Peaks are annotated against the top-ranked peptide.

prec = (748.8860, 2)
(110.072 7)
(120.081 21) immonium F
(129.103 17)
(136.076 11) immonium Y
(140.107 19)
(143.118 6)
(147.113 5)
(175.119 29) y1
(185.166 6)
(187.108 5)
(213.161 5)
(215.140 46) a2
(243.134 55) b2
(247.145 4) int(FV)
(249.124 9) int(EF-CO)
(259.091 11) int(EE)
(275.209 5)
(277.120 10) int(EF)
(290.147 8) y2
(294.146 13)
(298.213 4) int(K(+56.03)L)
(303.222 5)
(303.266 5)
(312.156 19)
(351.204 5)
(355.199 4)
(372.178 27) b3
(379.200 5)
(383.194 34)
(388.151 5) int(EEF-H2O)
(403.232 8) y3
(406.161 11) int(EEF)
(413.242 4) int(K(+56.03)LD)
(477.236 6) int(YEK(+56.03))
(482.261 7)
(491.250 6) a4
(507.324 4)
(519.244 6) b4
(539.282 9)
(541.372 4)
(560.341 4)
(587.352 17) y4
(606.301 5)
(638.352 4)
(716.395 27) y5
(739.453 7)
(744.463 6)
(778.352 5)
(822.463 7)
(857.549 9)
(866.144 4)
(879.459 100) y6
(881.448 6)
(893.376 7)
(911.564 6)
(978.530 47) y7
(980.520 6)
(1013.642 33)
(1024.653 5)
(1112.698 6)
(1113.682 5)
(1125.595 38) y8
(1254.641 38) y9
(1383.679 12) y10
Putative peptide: IEEFVYEK(+56.03)LDR (confidence 90%)
Mass error: +1.1 ppm | Matched intensity: 64% | Bonds covered: 10 of 10 | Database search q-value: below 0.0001 | Protein's organism: Homo sapiens

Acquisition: This sample is of Homo sapiens origin. The sample: strain: U2OS; material: cells (histone gel bands from total extract). Digest: trypsin. Run on Q Exactive HF, fragmented with HCD.